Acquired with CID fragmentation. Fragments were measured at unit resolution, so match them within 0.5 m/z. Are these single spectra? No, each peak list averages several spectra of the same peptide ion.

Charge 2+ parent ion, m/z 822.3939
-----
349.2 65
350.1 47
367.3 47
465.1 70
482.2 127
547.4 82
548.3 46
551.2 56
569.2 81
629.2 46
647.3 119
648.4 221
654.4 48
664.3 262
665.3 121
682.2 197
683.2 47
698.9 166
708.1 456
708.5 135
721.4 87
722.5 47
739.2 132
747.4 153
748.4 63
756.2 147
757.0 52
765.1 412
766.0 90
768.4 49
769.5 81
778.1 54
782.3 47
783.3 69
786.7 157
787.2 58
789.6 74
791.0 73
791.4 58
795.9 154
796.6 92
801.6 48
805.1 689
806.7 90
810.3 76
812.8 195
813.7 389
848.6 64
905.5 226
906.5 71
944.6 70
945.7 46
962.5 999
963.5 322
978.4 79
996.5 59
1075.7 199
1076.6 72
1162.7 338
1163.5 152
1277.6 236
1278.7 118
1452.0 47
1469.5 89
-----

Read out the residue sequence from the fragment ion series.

The precursor ion (m/z 822.3939, charge 2+) has a neutral mass of 1642.773 Da.

Starting from water plus a proton (19.018), the y series reads from the C-terminus:
y? 547.4: +528.4 = a stretch of undetermined residues
y? 648.4: +101.0 = T
y? 747.4: +99.0 = V
y? 848.6: +101.2 = T
y? 905.5: +56.9 = G
y? 962.5: +57.0 = G
y? 1075.7: +113.2 = L/I
y? 1162.7: +87.0 = S
y? 1277.6: +114.9 = D
Subtracting the last y ion from MH+: 366.2 = a stretch of undetermined residues

b series, read from the N-terminus, beginning at a proton (1.007):
b? 367.3: +366.3 = a stretch of undetermined residues
b? 482.2: +114.9 = D
b? 569.2: +87.0 = S
b? 682.2: +113.0 = L/I
b? 739.2: +57.0 = G
b? 996.5: +257.3 = a gap (could be A + W, or E + K/Q, or R + T, in either order)
b? 1469.5: +473.0 = a stretch of undetermined residues
Delta mass, final b ion to full peptide (MH+ minus water): 156.3 = R

b 1469.5 plus y 547.4 differs from the neutral mass plus two protons by 372.1 = perhaps W + W

The steps fix <gap 366.3>DSLGGTVT<gap 372.1>R, where a mass stands for residues that they leave open. L stands for leucine or isoleucine, which have the same mass.

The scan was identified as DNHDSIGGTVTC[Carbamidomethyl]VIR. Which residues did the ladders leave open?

366.3: DNH, 366.129 by calculation
372.1: C[Carbamidomethyl]VI, 372.183 by calculation
The peptide's calculated mass is 1642.773 Da.

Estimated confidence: almost certain, 99%
Peak assignments:
mz,ion
349.2,b3-H2O
367.3,b3
465.1,b4-NH3
482.2,b4
547.4,y4
551.2,b5-H2O
569.2,b5
648.4,y5
654.4,a6
664.3,b6-H2O
682.2,b6
683.2,b6 isotope
698.9,y13-H2O 2+
708.1,y13 2+
721.4,b7-H2O
722.5,b7-H2O isotope
739.2,b7
747.4,y6
748.4,y6 isotope
765.1,y14 2+
768.4,a8
813.7,precursor-H2O 2+
848.6,y7
905.5,y8
906.5,y8 isotope
944.6,y9-H2O
945.7,y9-H2O isotope
962.5,y9
963.5,y9 isotope
978.4,b10-H2O
996.5,b10
1075.7,y10
1076.6,y10 isotope
1162.7,y11
1163.5,y11 isotope
1277.6,y12
1278.7,y12 isotope
1469.5,b14